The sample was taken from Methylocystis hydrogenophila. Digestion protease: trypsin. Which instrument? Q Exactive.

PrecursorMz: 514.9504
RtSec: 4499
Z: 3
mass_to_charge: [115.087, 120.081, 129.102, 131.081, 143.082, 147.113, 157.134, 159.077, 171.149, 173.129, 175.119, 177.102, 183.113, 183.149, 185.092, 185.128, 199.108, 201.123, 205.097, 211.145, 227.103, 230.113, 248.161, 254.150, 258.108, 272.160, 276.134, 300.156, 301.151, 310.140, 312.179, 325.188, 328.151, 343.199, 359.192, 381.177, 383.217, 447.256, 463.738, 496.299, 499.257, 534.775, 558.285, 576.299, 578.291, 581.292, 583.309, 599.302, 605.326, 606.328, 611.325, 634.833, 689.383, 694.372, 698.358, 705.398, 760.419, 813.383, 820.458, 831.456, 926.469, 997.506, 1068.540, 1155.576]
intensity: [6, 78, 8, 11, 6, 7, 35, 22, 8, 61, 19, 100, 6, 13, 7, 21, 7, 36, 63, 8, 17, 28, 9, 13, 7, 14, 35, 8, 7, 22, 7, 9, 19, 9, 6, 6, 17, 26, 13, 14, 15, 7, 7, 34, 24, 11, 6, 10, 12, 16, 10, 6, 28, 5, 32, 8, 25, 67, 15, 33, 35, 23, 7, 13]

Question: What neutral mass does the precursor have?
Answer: Taking the proton mass 1.00728 off the m/z and then multiplying by 3 gives 1541.829 Da.

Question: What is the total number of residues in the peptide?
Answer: 15 amino acid residues.

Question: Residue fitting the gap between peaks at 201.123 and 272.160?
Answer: Observed 71.037, residue mass 71.037, matched to alanine (A).

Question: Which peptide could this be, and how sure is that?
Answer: SLAPETIAALEAQTK
Certainty: high

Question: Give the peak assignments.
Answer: 129.102 (y1-H2O) | 147.113 (y1) | 173.129 (a2) | 183.113 (b2-H2O) | 201.123 (b2) | 248.161 (y2) | 254.150 (b3-H2O) | 272.160 (b3) | 301.151 (int. AQT) | 310.140 (int. PET-H2O) | 328.151 (int. PET) | 359.192 (y3-NH3) | 447.256 (y4) | 558.285 (y5-H2O) | 576.299 (y5) | 581.292 (b6-H2O) | 583.309 (int. PETIAA) | 599.302 (b6) | 689.383 (y6) | 694.372 (b7-H2O) | 760.419 (y7) | 831.456 (y8)
Likely co-fragmented peptide: GFALSAALDSDIAHR, charge 3, m/z 515.27; its peaks: 175.119 (y1) | 205.097 (b2) | 276.134 (b3) | 312.179 (y2) | 383.217 (y3) | 496.299 (y4) | 611.325 (y5) | 698.358 (y6) | 813.383 (y7) | 926.469 (y8) | 997.506 (y9) | 1068.540 (y10) | 1155.576 (y11)